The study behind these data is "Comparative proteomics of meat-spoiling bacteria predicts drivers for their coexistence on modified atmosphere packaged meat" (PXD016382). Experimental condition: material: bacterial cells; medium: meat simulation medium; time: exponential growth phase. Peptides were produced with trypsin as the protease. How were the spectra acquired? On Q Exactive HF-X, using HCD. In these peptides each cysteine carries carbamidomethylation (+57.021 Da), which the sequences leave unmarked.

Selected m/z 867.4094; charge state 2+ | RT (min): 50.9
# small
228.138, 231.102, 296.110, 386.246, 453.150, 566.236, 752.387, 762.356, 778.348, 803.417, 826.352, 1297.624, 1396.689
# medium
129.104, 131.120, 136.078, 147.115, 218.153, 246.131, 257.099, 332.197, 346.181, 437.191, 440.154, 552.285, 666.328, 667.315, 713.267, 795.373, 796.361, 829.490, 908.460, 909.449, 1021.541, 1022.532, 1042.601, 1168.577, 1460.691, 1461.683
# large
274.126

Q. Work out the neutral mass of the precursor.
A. 1732.804 Da, calculated as (m/z − 1.00728) × 2.

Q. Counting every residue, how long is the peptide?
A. A total of 14 residues.

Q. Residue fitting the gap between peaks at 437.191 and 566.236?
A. That is a gap of 129.045, so it matches glutamate (E) (residue mass 129.043).

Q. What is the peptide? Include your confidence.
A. LCYEM(+15.99)LLENGYNAK (high)

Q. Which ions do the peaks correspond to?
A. 147.115 [y1] | 218.153 [y2] | 332.197 [y3] | 552.285 [y5] | 666.328 [y6] | 795.373 [y7] | 908.460 [y8] | 1021.541 [y9] | 1168.577 [y10] | 1297.624 [y11] | 1460.691 [y12] | 274.126 [b2] | 437.191 [b3] | 566.236 [b4] | 713.267 [b5] | 826.352 [b6] | 129.104 [y1-H2O] | 778.348 [y7-NH3] | 1396.689 [y12-CH4SO] | 762.356 [b6-CH4SO] | 246.131 [a2] | 440.154 [internal YEM(+15.99)] | 453.150 [internal CYE] | 136.078 [immonium Y] | 1461.683 [y12 M+1]

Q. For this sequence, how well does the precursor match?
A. The calculated m/z equals 867.3973; accordingly, the error equals +14.0 ppm.

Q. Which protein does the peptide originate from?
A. Glycerol dehydrogenase (MX635_09215, A0AAW8RED7, Carnobacterium divergens), residues 215 to 228 (not unique: other genes encoding it, 1).